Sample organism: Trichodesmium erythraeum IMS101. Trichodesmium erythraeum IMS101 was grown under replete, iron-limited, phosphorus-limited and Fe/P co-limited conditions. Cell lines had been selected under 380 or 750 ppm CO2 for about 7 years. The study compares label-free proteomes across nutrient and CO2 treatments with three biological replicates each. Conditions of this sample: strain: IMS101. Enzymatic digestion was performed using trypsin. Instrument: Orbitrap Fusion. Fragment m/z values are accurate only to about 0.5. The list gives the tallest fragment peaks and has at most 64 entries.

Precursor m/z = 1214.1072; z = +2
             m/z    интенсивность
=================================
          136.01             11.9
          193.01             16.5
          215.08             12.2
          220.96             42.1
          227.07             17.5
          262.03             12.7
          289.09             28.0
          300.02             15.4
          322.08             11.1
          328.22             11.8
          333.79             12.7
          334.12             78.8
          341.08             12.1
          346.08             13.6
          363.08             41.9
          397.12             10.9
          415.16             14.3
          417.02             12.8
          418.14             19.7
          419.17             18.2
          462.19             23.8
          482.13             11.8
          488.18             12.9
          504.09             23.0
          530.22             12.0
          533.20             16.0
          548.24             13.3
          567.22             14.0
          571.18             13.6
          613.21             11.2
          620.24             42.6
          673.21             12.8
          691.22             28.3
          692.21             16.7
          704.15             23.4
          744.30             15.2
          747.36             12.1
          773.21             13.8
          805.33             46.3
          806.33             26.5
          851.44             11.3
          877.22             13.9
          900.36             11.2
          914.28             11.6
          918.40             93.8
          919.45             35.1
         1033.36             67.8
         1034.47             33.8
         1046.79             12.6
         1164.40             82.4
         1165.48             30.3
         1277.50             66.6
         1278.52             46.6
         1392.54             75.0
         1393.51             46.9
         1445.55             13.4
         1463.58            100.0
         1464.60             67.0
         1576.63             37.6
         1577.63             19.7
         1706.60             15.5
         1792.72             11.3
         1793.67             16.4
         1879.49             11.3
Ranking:
1. GYLITSSELADLMDINASAVTSR	0.99
Modified residues: none
Calculated monoisotopic mass: 2426.1999 Da
Mass error: -0.0 ppm
Share of listed intensity explained: 77%
Bonds covered: 18 of 22
From protein: Ribonuclease H (Tery_4732, Q10VN1)
Position in protein: 38-60
Residues the ladder does not order: G1-Y2, I4-T5, S7-E8, S22-R23
Annotated peaks:
136.01	Y immonium
193.01	a2
220.96	b2
262.03	y2
334.12	b3
346.08	y3-NH3
363.08	y3
462.19	y4
530.22	b5-H2O
533.20	y5
548.24	b5
620.24	y6
673.21	y7-H2O
691.22	y7
692.21	y7 iso1
704.15	b7-H2O
805.33	y8
806.33	y8 iso1
851.44	b8
900.36	y9-H2O
918.40	y9
919.45	y9 iso1
1033.36	y10
1034.47	y10 iso1
1164.40	y11
1165.48	y11 iso1
1277.50	y12
1278.52	y12 iso1
1392.54	y13
1393.51	y13 iso1
1445.55	y14-H2O
1463.58	y14
1464.60	y14 iso1
1576.63	y15
1577.63	y15 iso1
1792.72	y17